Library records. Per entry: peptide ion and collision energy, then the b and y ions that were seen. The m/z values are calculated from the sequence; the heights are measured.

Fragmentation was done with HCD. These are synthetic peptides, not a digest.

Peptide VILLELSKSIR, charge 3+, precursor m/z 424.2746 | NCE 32
175.119	10	y1
213.160	19	b2
252.169	1	y4(2+)
288.203	3	y2
295.685	4	y5(2+)
326.244	1	b3
352.227	14	y6(2+)
375.235	16	y3
416.748	21	y7(2+)
473.290	41	y8(2+)
503.330	16	y4
529.832	37	y9(2+)
586.374	4	y10(2+)
590.362	65	y5
703.446	68	y6
832.489	100	y7
945.573	34	y8
1058.657	3	y9

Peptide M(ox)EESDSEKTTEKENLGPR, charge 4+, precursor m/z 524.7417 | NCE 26
175.119	3	y1
272.172	6	y2
277.085	13	b2
329.193	23	y3
382.203	4	y10(3+)
406.128	7	b3
407.233	5	y7(2+)
424.902	9	y11(3+)
442.277	7	y4
467.916	4	y12(3+)
471.754	18	y8(2+)
496.927	58	y13(3+)
514.216	7	b13(3+)
522.278	20	y9(2+)
535.269	15	y14(3+)
556.320	12	y5
564.280	89	y15(3+)
572.801	43	y10(2+)
589.924	3	b15(3+)
607.294	100	y16(3+)
608.187	6	b5
636.849	13	y11(2+)
650.308	36	y17(3+)
685.363	9	y6
744.886	3	y13(2+)
802.400	4	y14(2+)
845.916	7	y15(2+)

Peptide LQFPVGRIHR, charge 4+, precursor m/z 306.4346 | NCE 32
175.119	100	y1
213.135	2	y3(2+)
242.150	69	b2
278.840	4	y7(3+)
291.185	3	y4(2+)
312.178	20	y2
319.696	84	y5(2+)
369.230	70	y6(2+)
389.218	15	b3
417.756	53	y7(2+)
425.262	26	y3
486.271	3	b4
491.291	3	y8(2+)
581.363	4	y4
638.385	3	y5

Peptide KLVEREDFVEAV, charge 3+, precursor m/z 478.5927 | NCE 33
118.086	100	y1
189.123	45	y2
242.186	5	b2
318.166	1	y3
341.255	2	b3
378.224	1	b6(2+)
435.738	30	b7(2+)
470.297	1	b4
509.272	46	b8(2+)
558.806	37	b9(2+)
623.327	28	b10(2+)
626.398	1	b5
658.846	6	b11(2+)
755.441	1	b6
870.468	7	b7
1017.536	9	b8
1116.605	3	b9
1245.647	1	b10

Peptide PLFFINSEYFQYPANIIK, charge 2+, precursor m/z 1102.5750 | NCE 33
147.113	9	y1
211.144	85	b2
260.197	12	y2
358.213	88	b3
373.281	5	y3
487.324	10	y4
505.281	54	b4
558.361	4	y5
618.365	15	b5
655.414	100	y6
732.408	5	b6
818.477	31	y7
946.536	9	y8
948.483	5	b8
1093.604	16	y9
1111.546	5	b9
1256.667	14	y10
1385.710	7	y11
1386.673	9	b11
1472.742	13	y12
1586.785	17	y13
1699.869	7	y14
1846.937	2	y15

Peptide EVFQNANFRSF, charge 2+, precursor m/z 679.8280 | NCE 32
166.086	6	y1
229.118	42	b2
253.118	7	y2
371.188	1	y6(2+)
376.187	5	b3
409.219	23	y3
492.238	2	y8(2+)
504.245	2	b4
556.288	24	y4
565.773	2	y9(2+)
618.288	1	b5
670.331	39	y5
689.325	1	b6
741.368	46	y6
803.368	1	b7
855.411	100	y7
950.437	2	b8
983.469	44	y8
1106.538	1	b9
1130.538	42	y9
1229.606	1	y10

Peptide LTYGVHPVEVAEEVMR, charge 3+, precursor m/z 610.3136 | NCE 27
175.119	2	y1
215.139	18	b2
306.159	2	y2
332.160	1	y5(2+)
367.679	1	y6(2+)
405.228	3	y3
417.213	1	y7(2+)
434.240	1	b8(2+)
435.224	1	b4
498.761	1	b9(2+)
531.268	1	y9(2+)
534.270	6	y4
548.295	1	b10(2+)
579.795	4	y10(2+)
583.814	1	b11(2+)
648.324	12	y11(2+)
648.335	12	b12(2+)
663.313	8	y5
671.351	1	b6
697.858	1	y12(2+)
712.856	1	b13(2+)
726.369	15	y13(2+)
734.350	9	y6
807.901	100	y14(2+)
833.419	4	y7
858.425	39	y15(2+)
867.472	1	b8
962.461	4	y8
996.515	4	b9
1061.530	1	y9
1095.583	2	b10
1158.582	20	y10
1166.620	1	b11
1295.641	1	y11

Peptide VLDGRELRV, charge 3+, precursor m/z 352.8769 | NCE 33
118.086	3	y1
213.160	2	b2
274.187	4	y2
336.711	2	y5(2+)
365.222	100	y6(2+)
387.271	18	y3
392.222	1	b7(2+)
422.735	39	y7(2+)
470.272	1	b8(2+)
479.277	45	y8(2+)
516.314	16	y4

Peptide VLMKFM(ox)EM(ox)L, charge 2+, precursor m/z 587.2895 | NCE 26
132.102	4	y1
213.160	54	b2
279.137	10	y2
344.200	3	b3
383.703	1	b6(2+)
408.180	4	y3
448.224	11	b7(2+)
472.295	2	b4
481.213	3	y7(2+)
521.742	21	b8(2+)
537.755	12	y8(2+)
619.364	3	b5
702.284	8	y5
895.442	21	b7
961.419	100	y7
1042.477	9	b8
1074.503	19	y8

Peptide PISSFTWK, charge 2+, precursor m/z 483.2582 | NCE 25
147.113	4	y1
211.144	24	b2
298.176	4	b3
333.192	4	y2
385.208	1	b4
434.240	2	y3
434.732	1	y7(2+)
532.277	1	b5
581.308	2	y4
633.324	2	b6
668.340	6	y5
755.372	100	y6
819.404	1	b7
868.456	23	y7

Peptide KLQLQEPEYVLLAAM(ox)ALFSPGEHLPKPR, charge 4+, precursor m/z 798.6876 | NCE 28
175.119	17	y1
242.186	7	b2
249.163	5	y4(2+)
272.172	35	y2
370.245	9	b3
374.235	6	y6(2+)
400.267	6	y3
467.267	4	y8(2+)
483.329	14	b4
483.766	12	b8(2+)
497.319	96	y4
515.793	89	y9(2+)
532.617	4	y14(3+)
556.296	9	y15(3+)
559.309	67	y10(2+)
565.298	61	b9(2+)
579.975	5	y16(3+)
610.404	26	y5
614.832	100	b10(2+)
617.670	7	y17(3+)
632.844	67	y11(2+)
655.364	5	y18(3+)
671.374	60	b11(2+)
688.387	5	y19(3+)
689.385	75	y12(2+)
724.904	83	y13(2+)
727.916	26	b12(2+)
740.430	43	b6
747.462	20	y6
763.435	28	b13(2+)
798.422	87	y14(2+)
833.940	100	y15(2+)
861.449	7	b23(3+)
869.459	99	y16(2+)
872.471	5	b15(2+)
876.505	7	y7
926.001	54	y17(2+)
941.502	4	y25(3+)
966.525	66	b8
982.543	37	y18(2+)
1030.579	76	y9
1032.077	11	y19(2+)
1117.611	56	y10
1129.589	62	b9
1228.657	70	b10
1264.680	38	y11
1341.741	40	b11
1377.764	13	y12
1448.801	5	y13
1454.825	10	b12
1525.862	5	b13

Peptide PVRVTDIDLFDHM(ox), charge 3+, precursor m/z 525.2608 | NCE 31
166.053	23	y1
197.128	4	b2
277.176	7	b5(2+)
303.112	28	y2
334.690	90	b6(2+)
339.649	10	y5(2+)
353.230	4	b3
391.232	8	b7(2+)
418.139	25	y3
448.745	73	b8(2+)
505.287	5	b9(2+)
553.346	4	b5
565.208	70	y4
668.373	100	b6
678.292	33	y5
704.865	4	b12(2+)
738.861	7	y12(2+)
781.457	19	b7
793.319	42	y6
896.484	74	b8
1009.568	9	b9

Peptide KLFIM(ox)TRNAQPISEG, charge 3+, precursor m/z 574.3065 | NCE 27
205.082	5	y2
242.186	1	b2
292.114	18	y3
325.191	1	b5(2+)
389.255	1	b3
486.249	1	y9(2+)
502.251	9	y5
502.339	1	b4
546.305	6	b9(2+)
610.334	100	b10(2+)
658.861	21	b11(2+)
715.403	36	b12(2+)
750.422	11	b6
758.919	17	b13(2+)
823.440	2	b14(2+)
1219.662	3	b10